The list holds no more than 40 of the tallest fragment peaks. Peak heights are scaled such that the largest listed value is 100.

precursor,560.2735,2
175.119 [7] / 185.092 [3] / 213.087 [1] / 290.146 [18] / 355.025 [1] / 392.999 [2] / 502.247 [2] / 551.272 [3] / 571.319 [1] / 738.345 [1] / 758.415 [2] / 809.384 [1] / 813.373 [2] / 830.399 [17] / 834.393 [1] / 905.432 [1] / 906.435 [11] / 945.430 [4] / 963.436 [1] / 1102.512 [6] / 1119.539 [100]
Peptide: RESVVSGDDR, 0.99
Modifications: none
Chemical formula: C43H74N16O19
Monoisotopic mass: 1118.5316 Da
Error: +0.7 ppm
Backbone bonds with an ion: 5 of 9
Measured neutral mass: 1118.532 Da
Residues whose order the peaks leave open: S3-V5, S6-D8
Peak identities:
175.119 [7] [y1] / 185.092 [3] [?] / 213.087 [1] [?] / 290.146 [18] [y2] / 355.025 [1] [?] / 392.999 [2] [?] / 502.247 [2] [?] / 551.272 [3] [precursor-18^2+] / 571.319 [1] [b5] / 738.345 [1] [?] / 758.415 [2] [?] / 809.384 [1] [?] / 813.373 [2] [b8-17] / 830.399 [17] [b8] / 834.393 [1] [y8] / 905.432 [1] [?] / 906.435 [11] [?] / 945.430 [4] [b9] / 963.436 [1] [y9] / 1102.512 [6] [?] / 1119.539 [100] [precursor]

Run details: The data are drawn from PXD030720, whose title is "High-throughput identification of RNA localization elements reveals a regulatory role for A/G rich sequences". Sample: Mus musculus. Conditions of this sample: material: RNA pull-down eluate from differentiated neuronal cell lysate; extract: desthiobiotinylated RNA affinity purification. The proteins were cleaved with trypsin. Measurements were performed with Q Exactive HF as the instrument. Where isotope peaks gave a fragment's charge, it was converted to its singly charged m/z.